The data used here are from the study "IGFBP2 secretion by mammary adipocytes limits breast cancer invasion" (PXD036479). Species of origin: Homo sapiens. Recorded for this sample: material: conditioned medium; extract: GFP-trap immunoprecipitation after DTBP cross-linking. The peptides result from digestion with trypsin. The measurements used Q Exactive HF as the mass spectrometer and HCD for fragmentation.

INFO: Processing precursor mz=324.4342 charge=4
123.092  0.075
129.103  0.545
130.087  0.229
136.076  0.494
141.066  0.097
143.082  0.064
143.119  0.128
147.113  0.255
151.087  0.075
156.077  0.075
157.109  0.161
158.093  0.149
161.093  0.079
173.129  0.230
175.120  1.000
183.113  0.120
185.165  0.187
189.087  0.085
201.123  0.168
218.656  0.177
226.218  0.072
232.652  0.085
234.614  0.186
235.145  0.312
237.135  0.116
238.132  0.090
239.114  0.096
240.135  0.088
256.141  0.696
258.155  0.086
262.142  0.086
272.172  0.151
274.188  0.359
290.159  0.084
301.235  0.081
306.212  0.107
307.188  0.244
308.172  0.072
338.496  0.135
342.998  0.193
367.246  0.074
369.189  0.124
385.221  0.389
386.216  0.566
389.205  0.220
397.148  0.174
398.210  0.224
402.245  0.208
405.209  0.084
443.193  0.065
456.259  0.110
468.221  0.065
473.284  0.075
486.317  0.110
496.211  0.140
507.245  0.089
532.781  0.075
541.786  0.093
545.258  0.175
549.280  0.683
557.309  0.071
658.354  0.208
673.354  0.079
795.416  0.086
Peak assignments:
y1+: 147.113
y5+: 557.309
y6+: 658.354
y7+: 795.416
y7++: 398.210
y10++: 541.786
y1-H2O+: 129.103
y1-NH3+: 130.087
y7-H2O++: 389.205
y10-H2O++: 532.781
a2+: 185.165
Ranked matches:
#1 VLSTVHTHSSVK [high, 90%]
Molecular formula: C56H95N17O18
Monoisotopic mass: 1293.7041 Da
Intensity explained: 18%
Bonds covered: 5 of 11
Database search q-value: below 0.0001
Organism: Homo sapiens
Measured neutral mass: 1293.708 Da